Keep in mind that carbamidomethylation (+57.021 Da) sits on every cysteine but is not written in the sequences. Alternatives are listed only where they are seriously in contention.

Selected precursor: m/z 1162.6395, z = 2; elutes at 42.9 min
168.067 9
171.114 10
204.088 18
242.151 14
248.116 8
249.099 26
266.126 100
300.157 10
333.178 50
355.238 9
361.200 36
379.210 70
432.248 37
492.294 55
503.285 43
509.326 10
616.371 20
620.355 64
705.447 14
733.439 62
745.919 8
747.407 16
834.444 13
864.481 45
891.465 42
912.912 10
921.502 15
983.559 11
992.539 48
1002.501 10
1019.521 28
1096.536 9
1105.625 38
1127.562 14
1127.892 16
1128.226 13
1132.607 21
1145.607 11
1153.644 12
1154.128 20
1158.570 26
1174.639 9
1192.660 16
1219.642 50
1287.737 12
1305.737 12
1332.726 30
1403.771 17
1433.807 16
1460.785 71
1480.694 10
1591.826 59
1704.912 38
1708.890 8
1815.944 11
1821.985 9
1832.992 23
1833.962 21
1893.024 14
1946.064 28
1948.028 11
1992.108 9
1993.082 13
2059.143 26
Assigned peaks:
m/z 333.178: y3
m/z 432.248: y4
m/z 503.285: y5
m/z 616.371: y6
m/z 747.407: y7
m/z 834.444: y8
m/z 891.465: y9
m/z 1019.521: y10
m/z 1132.607: y11
m/z 1219.642: y12
m/z 1332.726: y13
m/z 1403.771: y14
m/z 1460.785: y15
m/z 1591.826: y16
m/z 1704.912: y17
m/z 1946.064: y19
m/z 2059.143: y20
m/z 266.126: b2
m/z 379.210: b3
m/z 492.294: b4
m/z 620.355: b5
m/z 733.439: b6
m/z 864.481: b7
m/z 921.502: b8
m/z 992.539: b9
m/z 1105.625: b10
m/z 1192.660: b11
m/z 1305.737: b12
m/z 1433.807: b13
m/z 745.919: b14 2+
m/z 1708.890: b16
m/z 1821.985: b17
m/z 1893.024: b18
m/z 1002.501: y10-NH3
m/z 1815.944: y18-NH3
m/z 248.116: b2-H2O
m/z 249.099: b2-NH3
m/z 361.200: b3-H2O
m/z 1174.639: b11-H2O
m/z 1287.737: b12-H2O
m/z 705.447: a6
m/z 1154.128: prec-NH3 2+
m/z 171.114: internal AV
m/z 242.151: internal QI
m/z 355.238: internal QIL
Putative peptide: HQILQLMGALSLQGSMLAVGEK (confidence 99%)
Modified residues: none
Chemical formula: C101H174N28O30S2
From protein: Pulmonary surfactant-associated protein A (SFTPA1, Q95L88)
Location: 116-137
Taxon: Equus caballus
Measured neutral mass: 2323.264 Da
Order not fixed by the main ion series: H1-Q2, G20-K22

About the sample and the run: The sample was prepared from Equus caballus. The study asks how the protein composition of airway mucus changes in equine asthma. Mucus was isolated from bronchoalveolar lavage fluid of healthy horses and of horses with mild to moderate or severe asthma, mostly in technical triplicate, and quantified by label-free proteomics. Recorded for this sample: material: airway mucus from bronchoalveolar lavage fluid; extract: Alcian Blue precipitated mucus pellet, FASP tryptic digest. The digest was prepared with trypsin. Mass spectrometer Q Exactive HF, fragmentation HCD.